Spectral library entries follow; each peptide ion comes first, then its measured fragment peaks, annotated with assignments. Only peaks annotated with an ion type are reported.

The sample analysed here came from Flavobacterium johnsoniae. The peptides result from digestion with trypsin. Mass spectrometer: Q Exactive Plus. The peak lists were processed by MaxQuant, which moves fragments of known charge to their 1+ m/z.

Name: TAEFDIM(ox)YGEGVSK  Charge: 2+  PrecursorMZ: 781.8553
120.080 18 imm(F)
129.102 45 y1-H2O
136.075 22 imm(Y)
145.097 55 a2
147.113 14 y1
173.092 100 b2
201.086 10 internal AE
234.145 35 y2
302.134 59 b3
390.235 20 y4
564.232 10 b5
576.297 26 y6
739.361 46 y7
822.404 8 y8-CH4SO
886.398 67 y8
935.478 19 y9-CH4SO
999.482 27 y9
1114.505 63 y10
1197.567 19 y11-CH4SO
1261.570 23 y11
1262.594 9 y11 iso1
Probability correct: 99%